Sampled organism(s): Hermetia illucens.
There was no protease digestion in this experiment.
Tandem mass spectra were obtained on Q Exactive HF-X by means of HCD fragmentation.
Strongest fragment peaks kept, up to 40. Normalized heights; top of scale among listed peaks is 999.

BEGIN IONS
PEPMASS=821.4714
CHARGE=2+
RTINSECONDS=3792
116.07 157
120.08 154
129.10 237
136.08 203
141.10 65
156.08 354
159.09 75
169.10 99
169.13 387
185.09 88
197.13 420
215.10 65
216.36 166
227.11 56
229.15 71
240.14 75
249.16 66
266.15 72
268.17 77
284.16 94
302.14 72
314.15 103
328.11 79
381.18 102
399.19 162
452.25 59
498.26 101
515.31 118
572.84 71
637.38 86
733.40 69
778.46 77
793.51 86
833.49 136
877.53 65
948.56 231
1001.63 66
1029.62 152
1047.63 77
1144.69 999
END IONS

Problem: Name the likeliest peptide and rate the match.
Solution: VDSPVPVAVNRPVPVP
Reliability: very strong, 99%

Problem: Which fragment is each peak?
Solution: 116.07 y1, 197.13 y2-H2O, 215.10 b2, 266.15 int(SPV-H2O), 268.17 int(PVA), 284.16 int(SPV), 302.14 b3, 381.18 b4-H2O, 399.19 b4, 498.26 b5, 572.84 y11++, 637.38 int(PVAVNR), 778.46 y7, 877.53 y8, 948.56 y9, 1047.63 y10, 1144.69 y11

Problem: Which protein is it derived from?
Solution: Uncharacterized protein (HERILL_LOCUS8358, A0A7R8URQ8), residues 214 to 229.

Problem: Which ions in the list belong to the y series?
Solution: y1, y7, y8, y9, y10 and y11.